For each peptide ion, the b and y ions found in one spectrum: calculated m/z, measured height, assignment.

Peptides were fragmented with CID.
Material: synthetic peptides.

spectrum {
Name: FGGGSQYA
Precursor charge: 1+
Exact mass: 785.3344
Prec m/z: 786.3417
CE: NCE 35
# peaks
253.118 [1] y2
319.140 [3] b4
381.177 [7] y3
406.172 [6] b5
468.209 [3] y4
525.230 [1] y5
534.231 [49] b6
582.252 [15] y6
639.273 [6] y7
697.294 [100] b7
}

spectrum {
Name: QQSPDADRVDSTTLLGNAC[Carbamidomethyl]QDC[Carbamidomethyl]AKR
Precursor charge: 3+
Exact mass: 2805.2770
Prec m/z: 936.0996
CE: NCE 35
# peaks
303.214 [3] y2
344.156 [1] b3
374.251 [3] y3
469.203 [5] y7(2+)
499.239 [1] b9(2+)
504.721 [9] y8(2+)
534.282 [51] y4
556.236 [3] b5
561.743 [12] y9(2+)
590.253 [24] y10(2+)
600.268 [1] b11(2+)
627.273 [4] b6
646.795 [24] y11(2+)
649.309 [16] y5
650.792 [5] b12(2+)
701.316 [4] b13(2+)
703.337 [5] y12(2+)
742.300 [7] b7
753.861 [4] y13(2+)
757.858 [5] b14(2+)
777.367 [16] y6
804.385 [3] y14(2+)
814.400 [7] b15(2+)
842.910 [8] b16(2+)
847.901 [58] y15(2+)
898.401 [4] b8
899.932 [12] b17(2+)
905.415 [9] y16(2+)
937.398 [1] y7
954.949 [1] y17(2+)
997.470 [3] b9
1008.435 [24] y8
1015.466 [3] b19(2+)
1032.999 [39] y18(2+)
1079.495 [1] b20(2+)
1090.513 [3] y19(2+)
1112.497 [13] b10
1122.478 [26] y9
1126.031 [46] y20(2+)
1137.009 [7] b21(2+)
1179.499 [100] y10
1183.545 [11] y21(2+)
1199.529 [1] b11
1217.024 [1] b22(2+)
1232.071 [30] y22(2+)
1252.542 [3] b23(2+)
1275.587 [47] y23(2+)
1292.583 [32] y11
1300.576 [11] b12
1316.590 [5] b24(2+)
1401.624 [1] b13
1405.667 [5] y12
1506.715 [1] y13
1514.708 [4] b14
1627.792 [4] b15
1694.795 [5] y15
}

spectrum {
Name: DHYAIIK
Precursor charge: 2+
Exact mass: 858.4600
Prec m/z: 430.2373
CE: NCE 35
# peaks
147.113 [11] y1
244.100 [2] b4(2+)
253.093 [80] b2
260.197 [11] y2
357.184 [4] b6(2+)
373.281 [75] y3
416.156 [22] b3
444.318 [14] y4
487.194 [9] b4
600.278 [30] b5
607.381 [100] y5
713.362 [23] b6
}

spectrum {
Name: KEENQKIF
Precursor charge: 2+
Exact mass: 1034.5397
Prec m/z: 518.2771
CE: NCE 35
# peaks
166.086 [2] y1
258.145 [1] b2
279.170 [13] y2
379.196 [3] b6(2+)
387.187 [3] b3
407.265 [3] y3
435.738 [100] b7(2+)
501.230 [7] b4
629.289 [8] b5
649.367 [3] y5
757.384 [46] b6
778.409 [4] y6
870.468 [3] b7
907.452 [11] y7
}

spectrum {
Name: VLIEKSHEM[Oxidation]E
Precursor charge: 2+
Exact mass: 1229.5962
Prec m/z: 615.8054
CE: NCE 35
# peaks
213.160 [9] b2
295.096 [4] y2
324.618 [2] y5(2+)
326.244 [3] b3
404.240 [3] b7(2+)
424.138 [4] y3
453.187 [2] y7(2+)
455.286 [4] b4
468.761 [3] b8(2+)
509.729 [29] y8(2+)
542.279 [10] b9(2+)
561.197 [8] y4
566.271 [18] y9(2+)
583.381 [100] b5
648.229 [7] y5
670.413 [3] b6
776.324 [11] y6
807.472 [8] b7
905.367 [11] y7
936.515 [5] b8
1018.451 [18] y8
}

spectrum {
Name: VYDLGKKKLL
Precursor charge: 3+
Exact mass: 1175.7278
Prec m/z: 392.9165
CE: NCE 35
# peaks
132.102 [2] y1
245.186 [1] y2
263.139 [9] b2
315.239 [3] y5(2+)
338.687 [1] b6(2+)
343.750 [3] y6(2+)
378.166 [8] b3
400.292 [19] y7(2+)
457.805 [97] y8(2+)
501.376 [1] y4
523.324 [5] b9(2+)
539.337 [100] y9(2+)
686.492 [1] y6
}

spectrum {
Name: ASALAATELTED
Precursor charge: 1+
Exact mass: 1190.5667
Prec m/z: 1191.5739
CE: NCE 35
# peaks
414.235 [4] b5
485.272 [4] b6
586.320 [6] b7
606.262 [4] y5
707.309 [13] y6
715.362 [47] b8
778.346 [9] y7
828.446 [64] b9
849.384 [11] y8
929.494 [64] b10
962.468 [4] y9
1033.505 [6] y10
1058.536 [100] b11
}

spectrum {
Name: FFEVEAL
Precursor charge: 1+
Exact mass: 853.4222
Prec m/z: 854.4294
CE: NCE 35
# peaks
295.144 [5] b2
424.187 [10] b3
431.250 [2] y4
523.255 [18] b4
560.293 [5] y5
652.298 [34] b5
707.361 [1] y6
723.335 [100] b6
}

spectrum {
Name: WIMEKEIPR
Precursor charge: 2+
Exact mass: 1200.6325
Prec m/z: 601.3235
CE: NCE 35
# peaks
175.119 [8] y1
272.172 [55] y2
300.171 [22] b2
321.700 [5] y5(2+)
385.256 [21] y3
386.222 [5] y6(2+)
431.211 [6] b3
451.742 [61] y7(2+)
465.741 [1] b7(2+)
508.284 [23] y8(2+)
514.298 [40] y4
560.254 [13] b4
642.393 [39] y5
688.349 [5] b5
771.436 [31] y6
817.391 [11] b6
902.476 [100] y7
930.475 [16] b7
1015.560 [4] y8
1027.528 [18] b8
}

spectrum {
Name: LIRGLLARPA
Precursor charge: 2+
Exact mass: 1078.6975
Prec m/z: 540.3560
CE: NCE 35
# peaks
187.108 [9] y2
227.175 [6] b2
277.195 [3] b5(2+)
343.209 [3] y3
383.277 [13] b3
414.246 [6] y4
427.272 [16] y8(2+)
440.298 [4] b4
447.306 [100] b8(2+)
483.814 [3] y9(2+)
495.832 [36] b9(2+)
527.330 [9] y5
553.382 [4] b5
640.414 [7] y6
666.466 [8] b6
697.436 [30] y7
737.503 [13] b7
893.604 [2] b8
}

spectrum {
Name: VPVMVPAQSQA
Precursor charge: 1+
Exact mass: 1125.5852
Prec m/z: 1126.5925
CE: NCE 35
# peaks
427.237 [6] b4
433.204 [1] y4
526.306 [7] b5
601.294 [100] y6
694.396 [3] b7
700.362 [11] y7
822.454 [19] b8
831.403 [7] y8
909.486 [7] b9
1027.524 [3] y10
1037.545 [22] b10
}